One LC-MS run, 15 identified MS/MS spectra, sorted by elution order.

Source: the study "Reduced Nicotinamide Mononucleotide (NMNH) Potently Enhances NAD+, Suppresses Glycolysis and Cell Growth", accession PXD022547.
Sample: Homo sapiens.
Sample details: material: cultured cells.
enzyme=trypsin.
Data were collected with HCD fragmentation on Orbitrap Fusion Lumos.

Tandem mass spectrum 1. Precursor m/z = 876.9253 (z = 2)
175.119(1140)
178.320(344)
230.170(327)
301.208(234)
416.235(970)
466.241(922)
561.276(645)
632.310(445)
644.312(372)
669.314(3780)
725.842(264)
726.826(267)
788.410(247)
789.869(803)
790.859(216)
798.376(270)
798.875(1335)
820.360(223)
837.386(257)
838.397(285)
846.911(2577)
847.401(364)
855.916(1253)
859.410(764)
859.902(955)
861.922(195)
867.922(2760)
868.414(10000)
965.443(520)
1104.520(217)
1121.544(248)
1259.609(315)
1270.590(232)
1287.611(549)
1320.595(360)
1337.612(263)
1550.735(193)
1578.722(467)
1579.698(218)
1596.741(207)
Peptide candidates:
  [TMT6plex]-ADSERQNQEYQR - 99%
Modified residues: a TMT 6/10/11-plex tag on the N-terminus
Share of listed intensity explained: 75%
Annotated peaks:
175.12: y1
230.17: whole tag
301.21: b1
416.24: b2
466.24: y3
561.28: y8^2
632.31: b4
644.31: b9^2
669.31: y10^2
725.84: b10^2
726.83: y11^2
788.41: b5
789.87: b11^2
820.36: y6-NH3
837.39: y6
867.92: precursor-H2O^2
868.41: precursor-NH3^2
965.44: y7
1104.52: y8-NH3
1121.54: y8
1259.61: a9
1270.59: b9-NH3
1287.61: b9
1320.60: y10-NH3
1337.61: y10
1550.74: a11
1578.72: b11

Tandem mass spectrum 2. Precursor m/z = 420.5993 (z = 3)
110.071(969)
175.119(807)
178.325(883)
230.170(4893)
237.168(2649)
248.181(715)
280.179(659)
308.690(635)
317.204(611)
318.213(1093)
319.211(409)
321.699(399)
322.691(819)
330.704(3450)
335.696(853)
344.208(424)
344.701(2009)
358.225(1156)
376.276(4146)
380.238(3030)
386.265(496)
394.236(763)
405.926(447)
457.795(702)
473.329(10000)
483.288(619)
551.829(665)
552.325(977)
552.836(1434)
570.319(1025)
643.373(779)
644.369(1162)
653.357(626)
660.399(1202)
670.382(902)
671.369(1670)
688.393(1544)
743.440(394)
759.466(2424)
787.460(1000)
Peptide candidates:
  [TMT6plex]-RGGSTVPK[TMT6plex] - 99%
Modified residues: a TMT 6/10/11-plex tag on the N-terminus and a TMT 6/10/11-plex tag on K8
Share of listed intensity explained: 60%
Annotated peaks:
230.17: whole tag
237.17: y2^2
335.70: b5-H2O^2
344.70: b5^2
376.28: y1
394.24: b6^2
473.33: y2
483.29: b3-NH3
570.32: b4-NH3
660.40: a5
670.38: b5-H2O
671.37: b5-NH3
688.39: b5
759.47: a6
787.46: b6

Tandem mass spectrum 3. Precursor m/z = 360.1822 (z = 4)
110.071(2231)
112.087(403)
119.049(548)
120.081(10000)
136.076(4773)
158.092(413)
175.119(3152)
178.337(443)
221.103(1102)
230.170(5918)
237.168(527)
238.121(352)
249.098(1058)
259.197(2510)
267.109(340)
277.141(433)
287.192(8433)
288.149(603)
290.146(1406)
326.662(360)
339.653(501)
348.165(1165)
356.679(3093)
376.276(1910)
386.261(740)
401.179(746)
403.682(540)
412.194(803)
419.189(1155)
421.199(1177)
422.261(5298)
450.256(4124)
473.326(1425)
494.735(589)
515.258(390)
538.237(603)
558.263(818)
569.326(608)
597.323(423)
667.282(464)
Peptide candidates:
  [TMT6plex]-GYFEHREDR - 99%
Modified residues: a TMT 6/10/11-plex tag on the N-terminus
Share of listed intensity explained: 87%
Annotated peaks:
110.07: Imm-H
112.09: Imm-R-NH3
120.08: Imm-F
136.08: Imm-Y
158.09: y1-NH3
175.12: y1
230.17: whole tag
238.12: y5^3
249.10: int. EH-H2O
259.20: a1
267.11: int. EH
287.19: b1
288.15: y4^2
290.15: y2
348.17: y5-NH3^2
356.68: y5^2
401.18: y3-H2O
412.19: y6-H2O^2
419.19: y3
421.20: y6^2
422.26: a2
450.26: b2
494.74: y7^2
538.24: int. HRED
558.26: y4-NH3
569.33: a3
597.32: b3

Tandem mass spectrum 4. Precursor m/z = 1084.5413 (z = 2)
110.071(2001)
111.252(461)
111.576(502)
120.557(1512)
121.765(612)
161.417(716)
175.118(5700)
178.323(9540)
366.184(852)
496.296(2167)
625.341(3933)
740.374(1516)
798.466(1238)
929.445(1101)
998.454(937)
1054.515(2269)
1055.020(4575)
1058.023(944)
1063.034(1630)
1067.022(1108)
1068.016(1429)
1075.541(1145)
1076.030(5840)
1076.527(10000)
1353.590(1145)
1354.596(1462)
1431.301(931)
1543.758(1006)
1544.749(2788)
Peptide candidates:
  [TMT6plex]-ATSLGRPEEEEDELAHR - 90%
Modified residues: a TMT 6/10/11-plex tag on the N-terminus
Share of listed intensity explained: 56%
Annotated peaks:
110.07: Imm-H
175.12: y1
366.18: y3-NH3
496.30: y4
625.34: y5
740.37: y6
798.47: b6-NH3
998.45: y8
1075.54: precursor-H2O^2
1076.03: precursor-NH3^2
1076.53: precursor-NH3^2 iso1
1353.59: y11
1354.60: y11 iso1
1543.76: b12

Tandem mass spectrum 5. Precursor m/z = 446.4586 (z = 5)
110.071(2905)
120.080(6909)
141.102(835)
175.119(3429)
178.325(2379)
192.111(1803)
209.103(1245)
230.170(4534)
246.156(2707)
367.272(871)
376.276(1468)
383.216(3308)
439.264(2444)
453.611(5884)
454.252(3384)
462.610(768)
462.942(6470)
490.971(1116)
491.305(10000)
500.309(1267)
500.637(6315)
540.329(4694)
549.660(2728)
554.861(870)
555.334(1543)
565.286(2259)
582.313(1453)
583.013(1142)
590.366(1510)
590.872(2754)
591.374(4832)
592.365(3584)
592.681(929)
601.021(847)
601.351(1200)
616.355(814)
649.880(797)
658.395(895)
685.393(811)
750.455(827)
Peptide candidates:
  [TMT6plex]-ASLRDEK[TMT6plex]GALFQAHAR - 99%
Modified residues: a TMT 6/10/11-plex tag on the N-terminus and a TMT 6/10/11-plex tag on K7
Share of listed intensity explained: 53%
Annotated peaks:
110.07: Imm-H
120.08: Imm-F
175.12: y1
192.11: y3^2
209.10: int. AH
230.17: whole tag
246.16: y2
383.22: y3
439.26: b8^3
454.25: y4
462.94: b9^3
500.64: b10^3
549.66: b11^3
565.29: y5-NH3
582.31: y5
649.88: b8-NH3^2
658.40: b8^2
685.39: b15^3
750.46: b10^2

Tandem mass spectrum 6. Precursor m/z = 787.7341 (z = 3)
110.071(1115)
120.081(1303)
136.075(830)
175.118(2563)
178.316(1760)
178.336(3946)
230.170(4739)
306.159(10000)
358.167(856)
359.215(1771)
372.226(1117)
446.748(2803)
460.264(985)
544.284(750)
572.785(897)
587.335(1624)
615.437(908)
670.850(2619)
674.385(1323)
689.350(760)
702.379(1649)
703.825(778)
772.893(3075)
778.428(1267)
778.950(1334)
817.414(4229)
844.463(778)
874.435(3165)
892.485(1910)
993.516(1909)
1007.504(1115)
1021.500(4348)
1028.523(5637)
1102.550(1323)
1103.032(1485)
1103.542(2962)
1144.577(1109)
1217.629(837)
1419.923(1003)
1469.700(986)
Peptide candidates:
  [TMT6plex]-ETLEDGFPVHDGK[TMT6plex]GDMR - 99%
Modified residues: a TMT 6/10/11-plex tag on the N-terminus and a TMT 6/10/11-plex tag on K13
Share of listed intensity explained: 70%
Annotated peaks:
110.07: Imm-H
120.08: Imm-F
175.12: y1
230.17: whole tag
306.16: y2
359.22: b1
446.75: y6^2
460.26: b2
572.79: y8^2
587.34: int. DGK[TMT6plex]G
670.85: y10^2
702.38: b4
772.89: y12^2
817.41: b5
874.44: b6
892.49: y6
1007.50: y7
1021.50: b7
1028.52: b15^2
1144.58: y8
1217.63: b9
1469.70: b11

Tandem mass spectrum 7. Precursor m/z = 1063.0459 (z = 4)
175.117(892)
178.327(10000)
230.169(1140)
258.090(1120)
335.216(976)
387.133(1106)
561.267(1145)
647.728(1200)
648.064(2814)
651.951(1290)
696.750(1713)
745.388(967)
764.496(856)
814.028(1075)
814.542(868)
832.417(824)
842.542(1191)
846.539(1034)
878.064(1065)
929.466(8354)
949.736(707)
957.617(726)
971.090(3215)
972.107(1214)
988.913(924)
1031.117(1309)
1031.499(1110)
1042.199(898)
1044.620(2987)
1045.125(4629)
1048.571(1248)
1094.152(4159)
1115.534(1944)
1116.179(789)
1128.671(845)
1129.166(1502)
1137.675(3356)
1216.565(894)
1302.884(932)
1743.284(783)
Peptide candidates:
  [TMT6plex]-K[TMT6plex]SATVK[TMT6plex]PGAVGAGEFVSPC[Carbamidomethyl]ESGDNTGEPSALEEQR - 99%
Modified residues: a TMT 6/10/11-plex tag on the N-terminus, a TMT 6/10/11-plex tag on K1, a TMT 6/10/11-plex tag on K6 and carbamidomethylation on C19
Share of listed intensity explained: 67%
Annotated peaks:
175.12: y1
230.17: whole tag
258.09: int. PC[Carbamidomethyl]
387.13: int. PC[Carbamidomethyl]E
561.27: y4
647.73: b14^3
651.95: b6^2
696.75: b15^3
745.39: y6
764.50: b9^2
814.03: b10^2
832.42: y7
842.54: b11^2
846.54: b4
878.06: b12^2
929.47: y8
971.09: b14^2
1044.62: b15^2
1045.13: b15^2 iso1
1094.15: b16^2
1115.53: y10
1128.67: b17-H2O^2
1129.17: b17-NH3^2
1137.68: b17^2
1216.57: y11
1302.88: b6

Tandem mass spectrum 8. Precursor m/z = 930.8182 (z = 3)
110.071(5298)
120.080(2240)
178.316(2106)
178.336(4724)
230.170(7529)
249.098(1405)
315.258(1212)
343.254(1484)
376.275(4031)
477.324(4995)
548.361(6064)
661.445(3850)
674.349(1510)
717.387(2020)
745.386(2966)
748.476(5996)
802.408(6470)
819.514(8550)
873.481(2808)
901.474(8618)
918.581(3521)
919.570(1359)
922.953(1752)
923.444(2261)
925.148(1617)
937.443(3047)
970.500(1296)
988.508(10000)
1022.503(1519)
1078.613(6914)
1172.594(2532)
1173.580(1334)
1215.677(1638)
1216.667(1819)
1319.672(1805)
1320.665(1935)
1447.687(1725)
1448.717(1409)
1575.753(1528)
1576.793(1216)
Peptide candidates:
  [TMT6plex]-LGC[Carbamidomethyl]NAGVSPSFQQHC[Carbamidomethyl]VASLATK[TMT6plex] - 99%
Modified residues: a TMT 6/10/11-plex tag on the N-terminus, carbamidomethylation on C3, carbamidomethylation on C15 and a TMT 6/10/11-plex tag on K22
Share of listed intensity explained: 80%
Annotated peaks:
110.07: Imm-H
120.08: Imm-F
230.17: whole tag
315.26: a1
343.25: b1
376.28: y1
477.32: y2
548.36: y3
661.45: y4
674.35: b4
717.39: a5
745.39: b5
748.48: y5
802.41: b6
819.51: y6
873.48: a7
901.47: b7
918.58: y7
925.15: precursor-NH3^3
970.50: b8-H2O
988.51: b8
1078.61: y8
1172.59: b10
1215.68: y9
1319.67: b11
1320.67: b11 iso1

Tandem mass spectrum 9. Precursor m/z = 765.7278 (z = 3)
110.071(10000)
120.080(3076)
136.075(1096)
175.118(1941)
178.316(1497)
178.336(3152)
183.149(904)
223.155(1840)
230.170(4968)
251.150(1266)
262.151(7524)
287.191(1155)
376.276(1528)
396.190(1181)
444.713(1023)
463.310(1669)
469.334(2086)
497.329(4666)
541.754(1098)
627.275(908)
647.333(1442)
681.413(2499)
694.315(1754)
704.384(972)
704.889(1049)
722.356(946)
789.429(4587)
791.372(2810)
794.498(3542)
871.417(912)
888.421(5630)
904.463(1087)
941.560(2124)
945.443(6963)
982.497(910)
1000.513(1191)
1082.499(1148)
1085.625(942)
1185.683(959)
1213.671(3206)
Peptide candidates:
  [TMT6plex]-GPIPSLFSGQHGPPPYGDSR - 99%
Modified residues: a TMT 6/10/11-plex tag on the N-terminus
Share of listed intensity explained: 76%
Annotated peaks:
110.07: Imm-H
120.08: Imm-F
136.08: Imm-Y
175.12: y1
230.17: whole tag
262.15: y2
287.19: b1
396.19: y7^2
444.71: y8^2
469.33: a3
497.33: b3
541.75: y10^2
627.28: int. PPPYGD
681.41: b5
694.32: y6
704.38: b12^2
704.89: b12^2 iso1
791.37: y7
794.50: b6
888.42: y8
941.56: b7
945.44: y9
1082.50: y10
1085.63: b9
1185.68: a10
1213.67: b10

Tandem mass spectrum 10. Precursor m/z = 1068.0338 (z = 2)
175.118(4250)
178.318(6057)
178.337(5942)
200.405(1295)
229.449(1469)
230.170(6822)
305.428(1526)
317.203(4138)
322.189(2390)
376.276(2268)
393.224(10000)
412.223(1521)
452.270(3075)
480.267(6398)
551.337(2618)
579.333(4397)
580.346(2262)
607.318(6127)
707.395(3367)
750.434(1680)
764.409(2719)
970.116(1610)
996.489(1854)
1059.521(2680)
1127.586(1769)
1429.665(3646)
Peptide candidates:
  [TMT6plex]-SYVQGYSLSQADVDAFR - 99%
Modified residues: a TMT 6/10/11-plex tag on the N-terminus
Share of listed intensity explained: 68%
Annotated peaks:
175.12: y1
230.17: whole tag
317.20: b1
322.19: y2
393.22: y3
452.27: a2
480.27: b2
551.34: a3
579.33: b3
607.32: y5
707.40: b4
764.41: b5
996.49: b7-H2O
1059.52: precursor-NH3^2
1127.59: b8

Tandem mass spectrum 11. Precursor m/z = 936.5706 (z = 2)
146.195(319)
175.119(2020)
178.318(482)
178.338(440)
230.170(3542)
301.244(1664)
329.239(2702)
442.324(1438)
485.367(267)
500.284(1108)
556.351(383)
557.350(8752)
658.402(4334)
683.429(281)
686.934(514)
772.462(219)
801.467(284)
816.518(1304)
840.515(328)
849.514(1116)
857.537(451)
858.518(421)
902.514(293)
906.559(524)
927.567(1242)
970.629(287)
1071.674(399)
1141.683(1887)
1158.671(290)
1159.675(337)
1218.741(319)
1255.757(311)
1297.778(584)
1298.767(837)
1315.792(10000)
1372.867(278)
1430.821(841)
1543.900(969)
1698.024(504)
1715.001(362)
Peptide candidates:
  [TMT6plex]-VLDPFTIK[TMT6plex]PLDR - 99%
Modified residues: a TMT 6/10/11-plex tag on the N-terminus and a TMT 6/10/11-plex tag on K8
Share of listed intensity explained: 89%
Annotated peaks:
175.12: y1
230.17: whole tag
301.24: a1
329.24: b1
442.32: b2
500.28: y4
557.35: b3
658.40: y9^2
683.43: int. K[TMT6plex]PLD
686.93: b8^2
772.46: y11^2
801.47: b5
816.52: int. PFTIK[TMT6plex]
840.52: y5-NH3
849.51: b11^2
857.54: y5
902.51: b6
927.57: precursor-H2O^2
970.63: y6
1071.67: y7
1218.74: y8
1297.78: y9-H2O
1298.77: y9-NH3
1315.79: y9
1372.87: b8
1430.82: y10
1543.90: y11
1698.02: b11

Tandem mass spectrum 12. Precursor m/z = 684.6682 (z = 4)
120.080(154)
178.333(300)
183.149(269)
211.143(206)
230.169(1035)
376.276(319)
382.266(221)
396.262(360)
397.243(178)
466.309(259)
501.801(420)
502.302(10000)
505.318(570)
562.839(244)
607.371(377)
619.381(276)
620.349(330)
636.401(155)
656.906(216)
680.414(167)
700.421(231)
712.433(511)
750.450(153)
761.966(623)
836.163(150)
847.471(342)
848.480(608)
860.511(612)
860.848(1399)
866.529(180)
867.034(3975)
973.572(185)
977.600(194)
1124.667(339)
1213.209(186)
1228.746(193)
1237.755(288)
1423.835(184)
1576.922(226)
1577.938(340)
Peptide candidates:
  [TMT6plex]-FGK[TMT6plex]PDPIVSVIFK[TMT6plex]DEK[TMT6plex] - 99%
Modified residues: a TMT 6/10/11-plex tag on the N-terminus, a TMT 6/10/11-plex tag on K3, a TMT 6/10/11-plex tag on K13 and a TMT 6/10/11-plex tag on K16
Share of listed intensity explained: 77%
Annotated peaks:
120.08: Imm-F
183.15: int. PI-CO
211.14: int. PI
230.17: whole tag
376.28: y1
396.26: b3^2
397.24: int. PIVS
502.30: b5^2
505.32: y2
562.84: y5^2
607.37: b7^2
619.38: y6^2
620.35: y3
656.91: b8^2
680.41: precursor-NH3^4
700.42: b9^2
712.43: y8^2
761.97: y9^2
867.03: y11^2
977.60: y4
1124.67: y5
1237.76: y6

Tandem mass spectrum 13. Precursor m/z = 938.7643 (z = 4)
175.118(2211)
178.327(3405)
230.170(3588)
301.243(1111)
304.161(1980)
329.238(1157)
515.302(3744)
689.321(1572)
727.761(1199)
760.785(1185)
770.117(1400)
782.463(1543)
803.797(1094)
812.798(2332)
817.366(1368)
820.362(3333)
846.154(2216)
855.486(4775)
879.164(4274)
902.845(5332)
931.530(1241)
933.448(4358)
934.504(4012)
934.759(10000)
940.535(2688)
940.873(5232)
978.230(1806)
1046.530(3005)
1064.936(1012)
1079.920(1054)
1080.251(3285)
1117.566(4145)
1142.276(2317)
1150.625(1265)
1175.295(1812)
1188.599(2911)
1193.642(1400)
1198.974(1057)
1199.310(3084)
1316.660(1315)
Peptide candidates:
  [TMT6plex]-VGEPVALSEEERLK[TMT6plex]LAQQQAALLMQQEER - 90%
Modified residues: a TMT 6/10/11-plex tag on the N-terminus and a TMT 6/10/11-plex tag on K14
Share of listed intensity explained: 78%
Annotated peaks:
175.12: y1
230.17: whole tag
301.24: a1
304.16: y2
329.24: b1
515.30: b3
689.32: y5
770.12: b17^3
782.46: b6
812.80: b18^3
820.36: y6
855.49: b19^3
879.16: b20^3
902.85: b21^3
933.45: y7
934.50: precursor-NH3^4
934.76: precursor-NH3^4 iso1
940.54: b22^3
940.87: b22^3 iso1
978.23: b23^3
1046.53: y8
1079.92: y26^3
1080.25: y26^3 iso1
1117.57: y9
1188.60: y10
1316.66: y11

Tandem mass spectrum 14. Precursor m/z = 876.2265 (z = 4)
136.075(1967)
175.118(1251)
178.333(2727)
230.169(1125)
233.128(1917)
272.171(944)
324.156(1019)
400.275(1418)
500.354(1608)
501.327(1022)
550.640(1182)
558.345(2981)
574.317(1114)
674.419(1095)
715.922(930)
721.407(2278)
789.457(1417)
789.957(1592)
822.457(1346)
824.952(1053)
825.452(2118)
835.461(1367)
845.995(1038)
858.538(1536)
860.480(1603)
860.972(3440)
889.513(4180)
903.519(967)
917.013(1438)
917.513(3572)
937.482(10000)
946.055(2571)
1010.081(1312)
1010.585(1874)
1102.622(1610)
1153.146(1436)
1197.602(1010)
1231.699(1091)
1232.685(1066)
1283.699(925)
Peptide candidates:
  [TMT6plex]-AVTGYTDPYTGQQISLFQAMQK[TMT6plex]DLIVR - 99%
Modified residues: a TMT 6/10/11-plex tag on the N-terminus and a TMT 6/10/11-plex tag on K22
Share of listed intensity explained: 59%
Annotated peaks:
136.08: Imm-Y
175.12: y1
230.17: whole tag
400.28: b2
500.35: y4
501.33: b3
558.35: b4
715.92: y10^2
721.41: b5
789.46: y11^2
789.96: y11^2 iso1
822.46: b6
846.00: y12^2
889.51: y13^2
937.48: b7
946.06: y14^2
1010.08: y15^2
1010.59: y15^2 iso1
1102.62: y17^2
1153.15: y18^2
1197.60: b9

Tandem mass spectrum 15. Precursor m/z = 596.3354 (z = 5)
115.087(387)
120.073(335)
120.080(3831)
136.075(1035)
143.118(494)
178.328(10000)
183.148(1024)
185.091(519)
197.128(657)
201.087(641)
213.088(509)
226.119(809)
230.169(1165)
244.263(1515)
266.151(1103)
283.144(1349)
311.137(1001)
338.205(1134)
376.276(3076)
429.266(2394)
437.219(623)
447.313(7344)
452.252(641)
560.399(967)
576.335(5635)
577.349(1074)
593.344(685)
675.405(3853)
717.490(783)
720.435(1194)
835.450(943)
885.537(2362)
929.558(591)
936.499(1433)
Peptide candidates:
  [TMT6plex]-AQFVPLPVSVSVEFAVAATDC[Carbamidomethyl]IAK[TMT6plex] - 90%
Modified residues: a TMT 6/10/11-plex tag on the N-terminus, carbamidomethylation on C21 and a TMT 6/10/11-plex tag on K24
Share of listed intensity explained: 57%
Annotated peaks:
120.08: Imm-F
197.13: int. VP
230.17: whole tag
376.28: y1
429.27: b2
447.31: y2
560.40: y3
576.34: b3
675.41: b4
720.44: y4
835.45: y5
885.54: b6
936.50: y6